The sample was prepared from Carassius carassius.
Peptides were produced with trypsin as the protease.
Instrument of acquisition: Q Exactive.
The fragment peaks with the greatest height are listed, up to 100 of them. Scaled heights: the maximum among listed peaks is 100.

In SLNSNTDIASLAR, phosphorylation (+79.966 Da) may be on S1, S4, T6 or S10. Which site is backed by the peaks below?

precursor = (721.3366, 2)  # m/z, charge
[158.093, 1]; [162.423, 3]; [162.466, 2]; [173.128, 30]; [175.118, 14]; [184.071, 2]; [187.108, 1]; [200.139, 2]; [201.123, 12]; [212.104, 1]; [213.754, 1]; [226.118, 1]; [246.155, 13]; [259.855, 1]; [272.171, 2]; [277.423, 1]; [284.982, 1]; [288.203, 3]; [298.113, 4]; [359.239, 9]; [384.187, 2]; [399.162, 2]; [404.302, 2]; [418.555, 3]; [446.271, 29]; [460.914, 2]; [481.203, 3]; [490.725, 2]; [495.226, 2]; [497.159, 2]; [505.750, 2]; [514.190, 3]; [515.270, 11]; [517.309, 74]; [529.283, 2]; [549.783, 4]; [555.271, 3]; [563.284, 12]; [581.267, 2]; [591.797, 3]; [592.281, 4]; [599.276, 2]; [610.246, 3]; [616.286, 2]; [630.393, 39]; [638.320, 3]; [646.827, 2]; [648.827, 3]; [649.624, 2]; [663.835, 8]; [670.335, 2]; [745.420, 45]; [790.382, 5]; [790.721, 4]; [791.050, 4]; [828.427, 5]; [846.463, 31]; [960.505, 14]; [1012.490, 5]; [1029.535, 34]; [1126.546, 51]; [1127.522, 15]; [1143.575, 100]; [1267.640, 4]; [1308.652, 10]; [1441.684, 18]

Evidence: y8 at 846.463 and y9 at 960.505. Fits S4. Does not fit T6. Fits S4, not S1: b2 at 201.123 and y10 at 1127.522. It is S4, and not S10, that fits y5 at 517.309, y6 at 630.393 and y7 at 745.420. It is on S4, making the peptide SLNS(+79.97)NTDIASLAR.

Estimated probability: 0.99
Peak identities:
158.09	y1-NH3
173.13	a2
175.12	y1
201.12	b2
246.16	y2
359.24	y3
384.19	b4-H3PO4
446.27	y4
515.27	y10-H3PO4²⁺
517.31	y5
599.28	b6-H3PO4
630.39	y6
745.42	y7
846.46	y8
960.51	y9
1029.54	y10-H3PO4
1127.52	y10
1143.58	y11-H3PO4